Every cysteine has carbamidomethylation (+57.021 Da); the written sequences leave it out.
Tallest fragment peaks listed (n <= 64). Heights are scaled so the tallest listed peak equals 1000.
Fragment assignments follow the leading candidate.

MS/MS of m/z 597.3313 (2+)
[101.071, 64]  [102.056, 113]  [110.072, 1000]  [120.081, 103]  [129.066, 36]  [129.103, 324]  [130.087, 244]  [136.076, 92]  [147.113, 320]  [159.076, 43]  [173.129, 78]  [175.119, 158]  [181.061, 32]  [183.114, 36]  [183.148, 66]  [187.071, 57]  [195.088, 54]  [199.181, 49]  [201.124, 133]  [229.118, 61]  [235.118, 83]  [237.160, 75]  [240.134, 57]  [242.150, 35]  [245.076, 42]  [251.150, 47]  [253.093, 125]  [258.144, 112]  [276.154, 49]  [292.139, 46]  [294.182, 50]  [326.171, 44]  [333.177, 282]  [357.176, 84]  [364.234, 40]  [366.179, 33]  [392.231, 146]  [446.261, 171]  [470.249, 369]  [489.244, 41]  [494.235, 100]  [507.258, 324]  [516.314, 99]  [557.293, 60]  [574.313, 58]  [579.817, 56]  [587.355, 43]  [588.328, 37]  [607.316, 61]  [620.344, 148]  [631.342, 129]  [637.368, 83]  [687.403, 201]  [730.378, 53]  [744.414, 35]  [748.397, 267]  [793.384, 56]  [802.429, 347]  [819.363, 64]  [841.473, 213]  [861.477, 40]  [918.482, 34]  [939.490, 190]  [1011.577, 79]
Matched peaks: 147.113 (y1 +K), 276.154 (y2 +E), 333.177 (y3 +G), 446.261 (y4 +I), 574.313 (y5 +Q), 687.403 (y6 +L), 802.429 (y7 +D), 939.490 (y8 +H), 470.249 (y8 2+), 392.231 (b3 +(+27.99)-LLH), 507.258 (b4 +D), 620.344 (b5 +L), 748.397 (b6 +Q), 861.477 (b7 +I), 129.103 (y1-H2O), 130.087 (y1-NH3), 258.144 (y2-H2O), 557.293 (y5-NH3), 237.160 (b2-H2O), 489.244 (b4-H2O), 730.378 (b6-H2O), 364.234 (a3), 588.328 (precursor-H2O 2+), 159.076 (internal GE-CO), 187.071 (internal GE), 201.124 (internal DL-CO), 229.118 (internal DL), 242.150 (internal LQ), 251.150 (internal LH), 253.093 (internal HD), 357.176 (internal DLQ), 366.179 (internal LHD), 494.235 (internal HDLQ), 101.071 (immonium Q), 102.056 (immonium E), 110.072 (immonium H)
Ranked matches: {"(+27.99)-LLHDLQIGEK": "probable, 85%", "other": "unlikely, 15%"}
Explained intensity: 75%
Backbone bonds with an ion: 8 of 9
Protein: RNA-binding protein 25 (RBM25, P49756)
Position in protein: 146-155
Organism: Homo sapiens
Measured neutral mass: 1192.648 Da
Order taken from the database: L1-L2

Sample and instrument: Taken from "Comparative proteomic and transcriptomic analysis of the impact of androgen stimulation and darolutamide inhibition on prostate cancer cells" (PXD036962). Species sampled: Homo sapiens. Experimental condition: strain: VCaP; material: prostate cancer cell line. The protease here was trypsin. Instrument: Q Exactive Plus, HCD.